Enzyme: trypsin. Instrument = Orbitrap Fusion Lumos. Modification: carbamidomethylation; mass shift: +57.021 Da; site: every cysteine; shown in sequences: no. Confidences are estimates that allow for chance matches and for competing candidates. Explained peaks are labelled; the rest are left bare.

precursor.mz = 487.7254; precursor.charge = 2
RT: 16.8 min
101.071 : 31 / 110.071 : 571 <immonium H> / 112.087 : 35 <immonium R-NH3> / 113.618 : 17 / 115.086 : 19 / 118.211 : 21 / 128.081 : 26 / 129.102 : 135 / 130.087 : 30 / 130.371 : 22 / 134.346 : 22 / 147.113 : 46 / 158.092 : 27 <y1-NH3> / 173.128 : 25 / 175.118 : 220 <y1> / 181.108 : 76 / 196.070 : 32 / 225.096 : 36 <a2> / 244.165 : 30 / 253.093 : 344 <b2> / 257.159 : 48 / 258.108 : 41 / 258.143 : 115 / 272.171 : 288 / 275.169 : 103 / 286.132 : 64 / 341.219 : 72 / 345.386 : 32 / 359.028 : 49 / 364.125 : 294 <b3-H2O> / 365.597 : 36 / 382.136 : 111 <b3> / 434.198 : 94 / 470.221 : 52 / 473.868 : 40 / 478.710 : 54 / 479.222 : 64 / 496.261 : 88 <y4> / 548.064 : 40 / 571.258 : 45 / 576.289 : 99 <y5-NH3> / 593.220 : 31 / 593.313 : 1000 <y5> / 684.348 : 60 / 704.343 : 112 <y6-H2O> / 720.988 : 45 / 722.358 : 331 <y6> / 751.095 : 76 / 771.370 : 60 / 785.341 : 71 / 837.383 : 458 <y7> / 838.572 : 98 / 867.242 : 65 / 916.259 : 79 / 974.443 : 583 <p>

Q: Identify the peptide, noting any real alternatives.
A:
* HDEPPSHR [0.99]

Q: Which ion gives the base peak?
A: The identity of the m/z 593.313 peak is y5: the last 5 residues (PPSHR), charge 1+.

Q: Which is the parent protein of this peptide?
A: NAD(P)-binding domain-containing protein (g.32845, A0A1B6FYX7, Cuerna arida), residues 164 to 171.